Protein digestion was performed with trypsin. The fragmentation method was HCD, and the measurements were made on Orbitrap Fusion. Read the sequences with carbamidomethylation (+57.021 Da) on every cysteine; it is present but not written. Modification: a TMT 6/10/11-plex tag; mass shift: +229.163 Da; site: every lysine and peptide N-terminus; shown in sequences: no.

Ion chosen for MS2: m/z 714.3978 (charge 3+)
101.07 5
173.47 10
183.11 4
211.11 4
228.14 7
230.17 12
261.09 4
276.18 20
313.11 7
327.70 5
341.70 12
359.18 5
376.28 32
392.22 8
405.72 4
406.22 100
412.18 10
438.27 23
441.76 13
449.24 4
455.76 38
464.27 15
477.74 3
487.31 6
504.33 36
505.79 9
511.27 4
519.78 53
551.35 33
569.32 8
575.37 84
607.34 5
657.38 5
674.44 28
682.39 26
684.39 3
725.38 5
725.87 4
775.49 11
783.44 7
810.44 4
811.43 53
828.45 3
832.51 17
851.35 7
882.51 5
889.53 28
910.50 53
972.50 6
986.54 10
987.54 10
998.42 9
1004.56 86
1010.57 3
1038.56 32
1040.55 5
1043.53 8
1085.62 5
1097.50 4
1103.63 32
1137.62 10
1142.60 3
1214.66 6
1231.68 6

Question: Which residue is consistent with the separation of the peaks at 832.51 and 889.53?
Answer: The interval measures 57.02 and matches glycine (G), residue mass 57.02.

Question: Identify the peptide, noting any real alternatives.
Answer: AHLMEVQVN(+0.98)GGTVAQK
Confidence: 0.99

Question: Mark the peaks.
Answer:
101.07: imm. Q
228.14: VQ internal
230.17: whole tag
261.09: ME internal
276.18: b3++
341.70: b4++
376.28: y1
406.22: b5++
438.27: b2
455.76: b6++
487.31: y2-NH3
504.33: y2
511.27: b7-NH3++
519.78: b7++
551.35: b3
569.32: b8++
575.37: y3
607.34: y10-H2O++
674.44: y4
682.39: b4
775.49: y5
783.44: a5
811.43: b5
832.51: y6
882.51: a6
889.53: y7
910.50: b6
986.54: y8-H2O
987.54: y8-NH3
1004.56: y8
1010.57: a7
1038.56: b7
1085.62: y9-H2O
1103.63: y9
1137.62: b8
1214.66: y10-NH3
1231.68: y10